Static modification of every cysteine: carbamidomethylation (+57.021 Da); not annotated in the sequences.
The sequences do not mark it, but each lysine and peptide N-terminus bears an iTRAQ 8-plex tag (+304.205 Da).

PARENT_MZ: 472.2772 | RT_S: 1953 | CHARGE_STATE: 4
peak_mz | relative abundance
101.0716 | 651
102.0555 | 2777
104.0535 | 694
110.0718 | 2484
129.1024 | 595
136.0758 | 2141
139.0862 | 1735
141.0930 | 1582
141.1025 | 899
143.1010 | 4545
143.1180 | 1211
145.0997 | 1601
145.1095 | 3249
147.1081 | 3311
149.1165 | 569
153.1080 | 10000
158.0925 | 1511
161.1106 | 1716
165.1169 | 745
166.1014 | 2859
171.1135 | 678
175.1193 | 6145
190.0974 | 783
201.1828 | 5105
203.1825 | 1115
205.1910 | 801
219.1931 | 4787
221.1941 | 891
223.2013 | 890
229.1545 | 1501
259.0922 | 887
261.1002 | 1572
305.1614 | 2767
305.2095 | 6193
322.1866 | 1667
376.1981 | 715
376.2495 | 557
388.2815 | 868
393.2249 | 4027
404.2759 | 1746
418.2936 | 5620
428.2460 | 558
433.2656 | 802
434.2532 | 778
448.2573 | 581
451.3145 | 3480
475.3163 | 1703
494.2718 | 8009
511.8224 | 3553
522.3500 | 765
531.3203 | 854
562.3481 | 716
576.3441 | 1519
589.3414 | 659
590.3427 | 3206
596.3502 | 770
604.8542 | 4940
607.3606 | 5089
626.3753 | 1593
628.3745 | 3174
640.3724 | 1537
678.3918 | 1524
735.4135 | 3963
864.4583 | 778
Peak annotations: y1 +R 175.12, y2 +F 322.19, y3 +A 393.22, y4 +T 494.27, y5 +L 607.36, y6 +A 678.39, y7 +G 735.41, y8 +E 864.46, b1 +I 418.29, b2 +G 475.32, b3 +D 590.34, b4^2 +K 511.82, b5^2 +E 576.34, b6^2 +G 604.85, b7^2 +A 640.37, y1-17 158.09, y2-17 305.16, y3-17 376.20, y5-18 589.34, b6-17^2 596.35, a3 562.35, imm(E) 102.06, intact tag 305.21
Call: IGDKEGALTAFR [0.99]
PTMs: only the fixed ones; Calculated monoisotopic mass: 1885.0883 Da; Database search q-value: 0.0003; Order not shown by the fragments: none

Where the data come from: Protein digestion was performed with trypsin. The peptides were measured on Q Exactive.